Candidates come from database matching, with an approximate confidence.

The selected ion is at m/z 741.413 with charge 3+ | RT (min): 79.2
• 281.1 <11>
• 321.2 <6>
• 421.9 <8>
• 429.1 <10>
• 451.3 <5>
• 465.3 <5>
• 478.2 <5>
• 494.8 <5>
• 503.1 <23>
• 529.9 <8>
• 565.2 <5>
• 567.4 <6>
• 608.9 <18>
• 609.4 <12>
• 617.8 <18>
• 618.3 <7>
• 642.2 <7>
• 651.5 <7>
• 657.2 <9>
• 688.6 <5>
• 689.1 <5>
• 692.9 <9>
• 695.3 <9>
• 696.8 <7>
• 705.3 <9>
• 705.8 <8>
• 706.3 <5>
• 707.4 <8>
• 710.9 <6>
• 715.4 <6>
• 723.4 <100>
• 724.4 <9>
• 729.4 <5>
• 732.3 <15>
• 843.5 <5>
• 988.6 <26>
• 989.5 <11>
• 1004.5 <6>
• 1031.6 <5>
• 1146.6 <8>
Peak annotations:
y6 707.4
y9 +PAL 988.6
y9^2+ 494.8
y11 +GT 1146.6
b3 +[+304.2071]-VTH 642.2
b5^2+ +IS 421.9
b6^2+ +S 465.3
b9^2+ +FGT 617.8
b14^2+ 843.5
y2-17 321.2
b9-18^2+ 608.9
b10-18^2+ 657.2
b11-18^2+ 692.9
y9 iso1 989.5
Call: [+304.2071]-VTHISSFGTPALGLAQYR (confidence 90%)
Modified residues: a TMTpro tag on the N-terminus
Elemental formula: C95[13C]7H161N25[15N]2O28
Backbone bonds with an ion: 7 of 17
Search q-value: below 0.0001
Protein: Glycosyl hydrolase family 109 protein (KY5_0521, A0A291Q1E4)
Organism: Streptomyces formicae
Observed mass: 2221.217 Da
Stretches of unproven order: V1-H3, I4-S5, G8-T9, P10-L12, G13-L14, A15-R18

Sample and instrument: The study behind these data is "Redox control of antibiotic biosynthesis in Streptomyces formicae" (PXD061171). Sample origin: Streptomyces formicae. Experimental condition: material: whole-cell biomass; medium: SFM agar; time: 5 days growth. Protease used: trypsin. Acquired on Orbitrap Eclipse with CID. Low-resolution MS/MS; allow 0.5 m/z on fragment masses.